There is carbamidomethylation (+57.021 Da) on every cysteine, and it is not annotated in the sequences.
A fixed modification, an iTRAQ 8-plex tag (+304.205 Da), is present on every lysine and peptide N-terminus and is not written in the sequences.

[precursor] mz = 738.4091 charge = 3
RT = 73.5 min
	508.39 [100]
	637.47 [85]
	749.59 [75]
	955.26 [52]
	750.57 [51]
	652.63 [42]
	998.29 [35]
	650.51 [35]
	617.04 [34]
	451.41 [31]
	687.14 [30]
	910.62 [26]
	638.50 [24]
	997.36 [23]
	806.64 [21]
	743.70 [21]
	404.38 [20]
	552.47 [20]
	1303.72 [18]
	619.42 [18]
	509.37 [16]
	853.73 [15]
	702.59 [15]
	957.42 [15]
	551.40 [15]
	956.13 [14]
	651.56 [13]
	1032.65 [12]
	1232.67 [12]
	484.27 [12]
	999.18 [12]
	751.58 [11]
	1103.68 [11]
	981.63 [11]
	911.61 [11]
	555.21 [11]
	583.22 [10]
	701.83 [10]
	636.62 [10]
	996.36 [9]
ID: VFVVGPEAEACLEGK 0.99
Modified residues: only the fixed ones
Molecular formula: C85[13C]14H161N23[15N]2O29S
Calculated monoisotopic mass: 2212.2023 Da
From protein: Splicing factor, arginine/serine-rich 19 (Scaf1, Q63624)
Protein positions: 346-360
Measured neutral mass: 2212.205 Da
Order not fixed by the main ion series: P6-E7
Identified fragments: b1 at 404.38, y1 at 451.41, y2 at 508.39, y2 isotope at 509.37, b2 at 551.40, b8²⁺ at 552.47, b9²⁺ at 617.04, y3-H2O at 619.42, y3 at 637.47, y3 isotope at 638.50, b3 at 650.51, b3 isotope at 651.56, b10²⁺ at 652.63, b4 at 749.59, y4 at 750.57, y4 isotope at 751.58, b5 at 806.64, b13²⁺ at 853.73, y5 at 910.62, y5 isotope at 911.61, y6 at 981.63, b7 at 1032.65, b8 at 1103.68, b9 at 1232.67, b10 at 1303.72

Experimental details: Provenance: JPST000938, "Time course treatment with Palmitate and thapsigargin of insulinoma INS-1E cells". The sample under study is from Rattus rattus. Conditions of this sample: material: INS-1E insulinoma cells; strain: INS-1E. Digest: trypsin. Acquisition: CID on LTQ Orbitrap Velos. MS2 resolution: low (0.5 m/z tolerance).